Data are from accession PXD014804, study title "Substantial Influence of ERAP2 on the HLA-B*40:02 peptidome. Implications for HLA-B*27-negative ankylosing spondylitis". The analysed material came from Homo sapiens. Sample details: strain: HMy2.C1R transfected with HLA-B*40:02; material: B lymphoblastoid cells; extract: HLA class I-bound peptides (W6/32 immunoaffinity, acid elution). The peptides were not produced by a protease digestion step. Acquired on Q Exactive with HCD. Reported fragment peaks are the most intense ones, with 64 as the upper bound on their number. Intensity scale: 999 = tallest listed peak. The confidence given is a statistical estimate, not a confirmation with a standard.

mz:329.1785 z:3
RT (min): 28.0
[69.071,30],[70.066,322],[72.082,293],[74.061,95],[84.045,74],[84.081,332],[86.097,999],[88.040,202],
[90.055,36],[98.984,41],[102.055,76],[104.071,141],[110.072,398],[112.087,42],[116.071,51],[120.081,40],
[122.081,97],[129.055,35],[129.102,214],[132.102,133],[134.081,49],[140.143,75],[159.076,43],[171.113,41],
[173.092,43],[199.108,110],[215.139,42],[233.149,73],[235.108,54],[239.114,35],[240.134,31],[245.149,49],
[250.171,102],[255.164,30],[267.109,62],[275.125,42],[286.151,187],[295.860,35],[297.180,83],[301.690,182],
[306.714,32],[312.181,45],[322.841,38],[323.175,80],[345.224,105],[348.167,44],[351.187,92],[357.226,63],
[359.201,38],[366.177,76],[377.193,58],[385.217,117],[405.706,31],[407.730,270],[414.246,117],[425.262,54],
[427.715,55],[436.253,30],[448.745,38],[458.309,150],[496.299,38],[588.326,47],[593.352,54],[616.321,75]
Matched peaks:
86.097 imm(L/I)
110.072 imm(H)
72.082 imm(V)
132.102 y1
74.061 imm(T)
323.175 parent-H2O^3
366.177 b3
102.055 imm(E)
616.321 b5
84.045 imm(E-H2O)
233.149 y2
267.109 b2
377.193 b6^2
427.715 b7^2
588.326 a5
348.167 b3-H2O
215.139 y2-H2O
239.114 a2
240.134 b4^2
Sequences that fit:
1. HEVLHHTL (0.99)
PTMs: none
Formula: C44H68N14O12
Theoretical neutral mass: 984.5141 Da
Precursor error: -0.4 ppm
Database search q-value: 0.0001
Source protein: eIF-2-alpha kinase GCN2 (EIF2AK4, Q9P2K8)
Organism: Homo sapiens